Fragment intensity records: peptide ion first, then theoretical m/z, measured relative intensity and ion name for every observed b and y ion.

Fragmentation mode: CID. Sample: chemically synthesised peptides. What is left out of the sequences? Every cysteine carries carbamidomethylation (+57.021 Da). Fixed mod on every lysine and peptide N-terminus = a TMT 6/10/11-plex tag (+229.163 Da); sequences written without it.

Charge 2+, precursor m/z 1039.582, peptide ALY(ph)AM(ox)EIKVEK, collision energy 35
301.2073  11 "b1"; 376.2757  51 "y1"; 414.2914  15 "b2"; 505.3183  25 "y2"; 602.3893  3 "y6 2+"
604.3867  38 "y3"; 657.3210  20 "b3"; 675.9070  7 "y7 2+"; 711.4255  4 "y8 2+"; 728.3582  15 "b4"
787.4269  7 "b9 2+"; 832.9404  2 "y9 2+"; 851.9482  21 "b10 2+"; 875.3936  15 "b5"; 889.4824  32 "y10 2+"
961.6447  100 "y4"; 1004.4362  47 "b6"; 1074.7288  36 "y5"; 1117.5203  27 "b7"; 1203.7712  31 "y6"
1350.8066  10 "y7"; 1421.8438  9 "y8"; 1474.7781  12 "b8"; 1573.8466  29 "b9"; 1664.8734  11 "y9"
1702.8892  27 "b10"; 1777.9575  12 "y10"

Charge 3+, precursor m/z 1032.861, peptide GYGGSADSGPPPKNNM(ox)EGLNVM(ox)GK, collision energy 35
815.4355  10 "b13 2+"; 837.3940  100 "b7"; 929.4784  20 "b15 2+"; 963.5494  10 "y7"; 981.4475  30 "b9"
1058.5684  10 "y15 2+"; 1067.5175  20 "b17 2+"; 1130.5951  50 "y17 2+"; 1152.5702  10 "b19 2+"; 1209.5917  10 "b20 2+"
1259.1259  10 "b21 2+"; 1405.6963  10 "y23 2+"

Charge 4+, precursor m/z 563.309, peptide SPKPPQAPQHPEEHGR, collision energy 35
175.1190  1 "y1"; 232.1404  1 "y2"; 317.2022  3 "b1"; 362.6723  41 "y6 2+"; 369.1993  10 "y3"
386.2601  16 "b3 2+"; 431.2017  9 "y7 2+"; 434.7865  3 "b4 2+"; 483.3128  2 "b5 2+"; 493.9078  2 "y13 3+"
495.2310  15 "y8 2+"; 498.2419  12 "y4"; 509.6330  51 "b10 3+"; 541.9839  13 "b11 3+"; 543.7574  13 "y9 2+"
547.3422  35 "b6 2+"; 579.2759  2 "y10 2+"; 582.8607  60 "b7 2+"; 584.9981  8 "b12 3+"; 627.2845  8 "y5"
628.0123  15 "b13 3+"; 631.3871  2 "b8 2+"; 643.3052  2 "y11 2+"; 645.3447  9 "y15 3+"; 673.6986  2 "b14 3+"
691.8316  3 "y12 2+"; 692.7057  5 "b15 3+"; 695.4164  100 "b9 2+"; 724.3373  66 "y6"; 740.3580  6 "y13 2+"
763.9458  39 "b10 2+"; 771.5129  3 "b3"; 861.3962  5 "y7"; 1086.5076  2 "y9"; 1164.7141  1 "b7"

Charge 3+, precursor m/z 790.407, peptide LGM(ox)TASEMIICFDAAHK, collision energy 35
257.1710  17 "y2 2+"; 328.2081  17 "y4 2+"; 343.2543  8 "b1"; 376.2757  100 "y1"; 385.7216  17 "y5 2+"
400.2757  17 "b2"; 459.2558  25 "y6 2+"; 513.3347  92 "y2"; 539.2711  25 "y7 2+"; 547.3112  8 "b3"
584.3718  50 "y3"; 595.8131  67 "y8 2+"; 648.3588  25 "b4"; 652.3552  25 "y9 2+"; 655.4089  58 "y4"
717.8754  33 "y10 2+"; 719.3959  42 "b5"; 782.3967  33 "y11 2+"; 806.4280  17 "b6"; 825.9127  17 "y12 2+"
861.4313  17 "y13 2+"; 917.5042  42 "y6"; 935.4705  50 "b7"; 985.4728  8 "y15 2+"; 997.4728  50 "b16 2+"
1013.9835  25 "y16 2+"; 1066.5110  58 "b8"; 1077.5349  58 "y7"; 1179.5951  42 "b9"; 1190.6189  33 "y8"
1292.6792  42 "b10"; 1452.7098  8 "b11"

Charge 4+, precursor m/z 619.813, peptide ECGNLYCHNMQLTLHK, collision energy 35
243.1603  2 "y4 3+"; 257.1710  38 "y2 2+"; 313.7130  12 "y3 2+"; 323.5412  3 "y6 3+"; 359.2128  6 "b1"
364.2368  5 "y4 2+"; 376.2757  70 "y1"; 405.2357  1 "y8 3+"; 420.7789  4 "y5 2+"; 450.9220  15 "y9 3+"
484.8082  6 "y6 2+"; 504.2655  24 "y10 3+"; 513.3347  100 "y2"; 519.2435  11 "b2"; 550.3284  17 "y7 2+"
558.6199  16 "y11 3+"; 576.2649  11 "b3"; 596.3146  9 "y12 3+"; 607.3499  42 "y8 2+"; 626.4187  18 "y3"
632.2761  9 "b8 2+"; 634.3290  2 "y13 3+"; 653.3361  2 "y14 3+"; 675.8793  78 "y9 2+"; 689.2975  31 "b9 2+"
690.3079  55 "b4"; 700.9920  21 "b15 3+"; 706.6797  17 "y15 3+"; 727.4664  19 "y4"; 754.8177  31 "b10 2+"
755.8947  94 "y10 2+"; 803.3919  62 "b5"; 818.8470  58 "b11 2+"; 837.4263  34 "y11 2+"; 840.5505  8 "y5"
875.3890  32 "b12 2+"; 893.9683  4 "y12 2+"; 925.9129  20 "b13 2+"; 966.4553  22 "b6"; 968.6090  9 "y6"
982.4550  14 "b14 2+"; 1099.6495  3 "y7"; 1126.4858  11 "b7"; 1213.6925  2 "y8"; 1263.5448  1 "b8"

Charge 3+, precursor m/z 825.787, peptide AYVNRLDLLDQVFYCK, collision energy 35
301.2073  1 "b1"; 376.2757  5 "y1"; 417.2452  2 "b5 2+"; 464.2707  2 "b2"; 473.2569  1 "y5 2+"
531.3007  29 "b7 2+"; 536.3064  9 "y2"; 537.2862  2 "y6 2+"; 563.3391  3 "b3"; 587.8427  3 "b8 2+"
644.3848  5 "b9 2+"; 677.3820  2 "b4"; 699.3697  12 "y3"; 701.8983  100 "b10 2+"; 765.9275  24 "b11 2+"
815.4617  7 "b12 2+"; 846.4381  18 "y4"; 888.9959  13 "b13 2+"; 945.5065  4 "y5"; 946.5671  3 "b6"
957.0112  2 "y13 2+"; 970.5276  5 "b14 2+"; 1006.5455  1 "y14 2+"; 1050.5430  3 "b15 2+"; 1061.5941  2 "b7"
1073.5651  26 "y6"; 1088.0771  6 "y15 2+"; 1188.5920  3 "y7"; 1287.7622  1 "b9"; 1402.7892  2 "b10"
1414.7601  5 "y9"

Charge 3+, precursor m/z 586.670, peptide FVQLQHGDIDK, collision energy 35
302.6970  4 "y3 2+"; 376.2757  42 "y1"; 377.2386  9 "b1"; 457.2507  100 "y6 2+"; 476.3070  9 "b2"
491.3027  85 "y2"; 520.2980  46 "b7 2+"; 521.2800  3 "y7 2+"; 577.8114  73 "b8 2+"; 604.3867  68 "y3"
634.3535  32 "b9 2+"; 691.8669  27 "b10 2+"; 717.4497  28 "b4"; 719.4137  33 "y4"; 776.4351  90 "y5"
845.5082  82 "b5"; 913.4941  20 "y6"

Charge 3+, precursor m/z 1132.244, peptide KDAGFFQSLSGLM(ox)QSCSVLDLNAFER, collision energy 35
351.7312  6 "b2 2+"; 451.2299  9 "y3"; 489.2946  9 "b5 2+"; 522.2671  15 "y4"; 562.8289  3 "b6 2+"
587.4281  6 "b1"; 626.8582  18 "b7 2+"; 636.3100  36 "y5"; 670.3741  18 "b8 2+"; 702.4550  12 "b2"
705.8377  3 "y12 2+"; 726.9162  21 "b9 2+"; 749.3940  52 "y6"; 769.8670  6 "y13 2+"; 770.4322  15 "b10 2+"
773.4922  9 "b3"; 798.9429  30 "b11 2+"; 830.5136  6 "b4"; 843.3847  3 "y14 2+"; 855.4850  27 "b12 2+"
864.4210  58 "y7"; 899.9268  9 "y15 2+"; 928.4375  12 "y16 2+"; 929.0027  36 "b13 2+"; 971.9535  12 "y17 2+"
977.5820  67 "b5"; 993.0320  48 "b14 2+"; 1028.4955  12 "y18 2+"; 1036.5480  39 "b15 2+"; 1072.0116  15 "y19 2+"
1076.5735  30 "y9"; 1116.5634  15 "b16 2+"; 1124.6505  6 "b6"; 1160.0793  18 "b17 2+"; 1163.6055  27 "y10"
1209.6135  52 "b18 2+"; 1252.7090  18 "b7"; 1266.1555  61 "b19 2+"; 1283.1093  6 "y22 2+"; 1311.6200  6 "y23 2+"
1323.6361  100 "y11"; 1339.7411  12 "b8"; 1380.2111  61 "b21 2+"; 1404.6520  6 "y25 2+"; 1410.6682  36 "y12"
1437.2325  30 "b22 2+"; 1452.8251  21 "b9"; 1472.7511  33 "b23 2+"; 1538.7268  21 "y13"; 1539.8572  36 "b10"
1546.2853  9 "b24 2+"; 1596.8787  6 "b11"; 1610.8066  15 "b25 2+"; 1685.7622  18 "y14"; 1709.9626  15 "b12"
1855.8677  12 "y16"; 1856.9980  12 "b13"; 1942.8998  15 "y17"